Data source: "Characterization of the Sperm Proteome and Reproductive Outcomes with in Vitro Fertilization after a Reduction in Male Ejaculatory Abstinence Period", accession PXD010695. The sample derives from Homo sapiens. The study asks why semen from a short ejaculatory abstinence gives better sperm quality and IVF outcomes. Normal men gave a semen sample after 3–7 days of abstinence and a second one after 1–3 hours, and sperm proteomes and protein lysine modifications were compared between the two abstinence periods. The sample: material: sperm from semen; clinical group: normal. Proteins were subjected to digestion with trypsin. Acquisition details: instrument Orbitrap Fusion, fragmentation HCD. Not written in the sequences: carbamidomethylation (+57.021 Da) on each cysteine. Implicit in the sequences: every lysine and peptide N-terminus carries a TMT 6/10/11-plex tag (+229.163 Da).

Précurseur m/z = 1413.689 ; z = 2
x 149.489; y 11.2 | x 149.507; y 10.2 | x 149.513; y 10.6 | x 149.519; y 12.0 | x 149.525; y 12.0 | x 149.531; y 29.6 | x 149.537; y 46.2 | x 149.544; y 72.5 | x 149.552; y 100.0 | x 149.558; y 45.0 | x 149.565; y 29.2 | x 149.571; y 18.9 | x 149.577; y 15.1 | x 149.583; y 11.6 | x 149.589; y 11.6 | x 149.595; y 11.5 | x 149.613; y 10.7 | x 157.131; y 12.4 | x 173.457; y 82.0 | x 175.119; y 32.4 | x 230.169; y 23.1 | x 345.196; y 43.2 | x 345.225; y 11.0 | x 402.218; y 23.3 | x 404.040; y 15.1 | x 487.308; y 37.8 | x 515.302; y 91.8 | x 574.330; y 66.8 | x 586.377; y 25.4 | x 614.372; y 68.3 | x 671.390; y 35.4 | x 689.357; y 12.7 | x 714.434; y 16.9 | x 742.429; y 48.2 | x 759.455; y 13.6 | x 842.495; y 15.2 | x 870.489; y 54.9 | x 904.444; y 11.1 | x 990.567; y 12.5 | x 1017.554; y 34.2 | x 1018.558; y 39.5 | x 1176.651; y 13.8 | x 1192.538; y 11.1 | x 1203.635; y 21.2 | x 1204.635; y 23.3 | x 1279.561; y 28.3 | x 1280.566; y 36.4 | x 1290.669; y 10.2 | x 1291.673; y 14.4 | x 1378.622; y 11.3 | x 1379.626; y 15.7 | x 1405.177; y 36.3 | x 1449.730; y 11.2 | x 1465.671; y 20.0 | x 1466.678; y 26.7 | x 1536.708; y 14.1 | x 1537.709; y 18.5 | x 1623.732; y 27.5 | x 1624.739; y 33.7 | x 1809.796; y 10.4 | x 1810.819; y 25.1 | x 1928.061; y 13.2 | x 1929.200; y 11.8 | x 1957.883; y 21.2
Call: DGLVGAQFWSASVSCQSQDQTAVR - almost certain, 99%
Modified residues: only the fixed ones | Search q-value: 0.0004 | From protein: Dipeptidase 3 (DPEP3, Q9H4B8) | Protein positions: 132-155 | Taxon: Homo sapiens | Neutral mass: 2825.363 Da | Stretches of unproven order: S12-V13, C15-Q16, S17-Q18, Q20-T21, A22-V23
Assigned peaks: y1 at 175.119; tag ion at 230.169; b1 at 345.196; y3 at 345.225; b2 at 402.218; a3 at 487.308; b3 at 515.302; y5 at 574.330; a4 at 586.377; b4 at 614.372; b5 at 671.390; y6 at 689.357; a6 at 714.434; b6 at 742.429; a7 at 842.495; b7 at 870.489; y8 at 904.444; b8 at 1017.554; b8 isotope at 1018.558; y10 at 1192.538; b9 at 1203.635; b9 isotope at 1204.635; y11 at 1279.561; y11 isotope at 1280.566; b10 at 1290.669; b10 isotope at 1291.673; parent-NH3++ at 1405.177; y13 at 1465.671; y13 isotope at 1466.678; y14 at 1536.708; y14 isotope at 1537.709; y15 at 1623.732; y15 isotope at 1624.739